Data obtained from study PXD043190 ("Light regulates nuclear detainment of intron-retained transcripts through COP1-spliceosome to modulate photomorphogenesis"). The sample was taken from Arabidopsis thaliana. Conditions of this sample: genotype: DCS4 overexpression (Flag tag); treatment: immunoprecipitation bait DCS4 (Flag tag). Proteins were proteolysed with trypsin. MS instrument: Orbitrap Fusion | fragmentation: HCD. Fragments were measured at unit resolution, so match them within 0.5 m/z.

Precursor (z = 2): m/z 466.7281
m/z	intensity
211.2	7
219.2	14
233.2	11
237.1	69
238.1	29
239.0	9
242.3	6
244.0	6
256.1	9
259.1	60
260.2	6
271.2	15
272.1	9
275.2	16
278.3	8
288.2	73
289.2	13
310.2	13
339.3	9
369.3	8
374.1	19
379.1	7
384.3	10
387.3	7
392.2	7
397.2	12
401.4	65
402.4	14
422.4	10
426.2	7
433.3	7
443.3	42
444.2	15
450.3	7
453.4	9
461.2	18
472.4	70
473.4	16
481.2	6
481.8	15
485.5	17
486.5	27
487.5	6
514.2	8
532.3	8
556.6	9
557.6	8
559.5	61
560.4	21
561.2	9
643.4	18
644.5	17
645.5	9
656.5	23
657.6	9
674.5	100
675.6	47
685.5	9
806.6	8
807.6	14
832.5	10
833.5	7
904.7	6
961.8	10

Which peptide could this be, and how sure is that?
(-17.03)-QM(+15.99)DSAILR
Estimated probability: 0.99
Other contenders: none found

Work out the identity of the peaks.
674.5 = y6; 288.2 = y2; 472.4 = y4; 237.1 = y4++; 401.4 = y3; 559.5 = y5; 259.1 = b2; 675.6 = y6 isotope; 443.3 = b4-H2O; 560.4 = y5 isotope; 374.1 = b3; 461.2 = b4; 473.4 = y4 isotope; 402.4 = y3 isotope; 384.3 = y3-NH3; 514.2 = b5-H2O; 532.3 = b5; 433.3 = a4

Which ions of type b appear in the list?
b2, b3, b4 and b5.

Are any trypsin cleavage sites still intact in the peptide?
No.

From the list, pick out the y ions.
y2, y3, y4, y5 and y6.

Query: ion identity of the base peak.
The peak at m/z 674.5 comes from y6, that is, the last 6 residues (DSAILR), charge 1+.